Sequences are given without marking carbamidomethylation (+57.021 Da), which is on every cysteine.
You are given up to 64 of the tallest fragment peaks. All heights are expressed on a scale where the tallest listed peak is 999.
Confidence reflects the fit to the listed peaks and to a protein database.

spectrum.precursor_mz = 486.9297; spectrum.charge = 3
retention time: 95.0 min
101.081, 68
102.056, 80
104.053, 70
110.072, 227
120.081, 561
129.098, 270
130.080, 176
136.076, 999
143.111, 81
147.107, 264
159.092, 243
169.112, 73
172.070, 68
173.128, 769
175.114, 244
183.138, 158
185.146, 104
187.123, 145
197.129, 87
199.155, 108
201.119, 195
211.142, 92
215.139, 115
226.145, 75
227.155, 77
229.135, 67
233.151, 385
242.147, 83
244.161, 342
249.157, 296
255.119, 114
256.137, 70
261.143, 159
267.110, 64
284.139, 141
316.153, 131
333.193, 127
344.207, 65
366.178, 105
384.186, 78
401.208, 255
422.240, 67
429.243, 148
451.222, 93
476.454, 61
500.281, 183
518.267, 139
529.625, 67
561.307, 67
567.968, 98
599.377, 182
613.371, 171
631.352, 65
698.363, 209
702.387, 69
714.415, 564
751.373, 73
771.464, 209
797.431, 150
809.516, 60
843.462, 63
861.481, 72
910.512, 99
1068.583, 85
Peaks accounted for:
y2 333.193
y4 561.307
y5 698.363
y6 797.431
y7 910.512
y9 1068.583
a2 249.157
internal VHE 366.178
imm E 102.056
imm H 110.072
imm Y 136.076
imm W 159.092
Peptide matches:
1. IYNGTLVHEVWK - 85%
PTMs: none; Formula: C69H103N17O18; Calculated monoisotopic mass: 1457.7667 Da; Organism: Homo sapiens; Termini: one end was not made by the enzyme

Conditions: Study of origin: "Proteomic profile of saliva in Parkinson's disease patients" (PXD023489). Sample organism: Homo sapiens. Recorded for this sample: material: saliva. Digestion protease: trypsin. MS used: Q Exactive.